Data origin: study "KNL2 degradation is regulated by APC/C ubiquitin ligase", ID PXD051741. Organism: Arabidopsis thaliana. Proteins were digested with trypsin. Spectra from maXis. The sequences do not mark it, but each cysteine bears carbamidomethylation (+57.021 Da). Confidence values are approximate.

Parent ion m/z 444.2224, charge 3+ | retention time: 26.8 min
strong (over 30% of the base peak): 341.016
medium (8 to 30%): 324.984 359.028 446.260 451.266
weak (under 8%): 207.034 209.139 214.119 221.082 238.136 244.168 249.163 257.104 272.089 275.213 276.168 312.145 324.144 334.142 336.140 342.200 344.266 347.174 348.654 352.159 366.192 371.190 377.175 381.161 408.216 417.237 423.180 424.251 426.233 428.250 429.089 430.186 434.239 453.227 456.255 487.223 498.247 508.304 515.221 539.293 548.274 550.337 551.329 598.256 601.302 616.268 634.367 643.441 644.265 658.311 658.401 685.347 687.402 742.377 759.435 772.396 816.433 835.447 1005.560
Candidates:
1. HVDYEHVYLR: high, 90%
Modified residues: none
Formula: C61H87N17O17
Share of listed intensity explained: 15%
Backbone bonds with an ion: 5 of 9
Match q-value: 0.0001
Precursor neutral mass: 1329.645 Da
Peak assignments: 451.266 (y3), 550.337 (y4), 687.402 (y5), 816.433 (y6), 352.159 (b3), 515.221 (b4), 644.265 (b5), 434.239 (y3-NH3), 209.139 (a2), 616.268 (a5)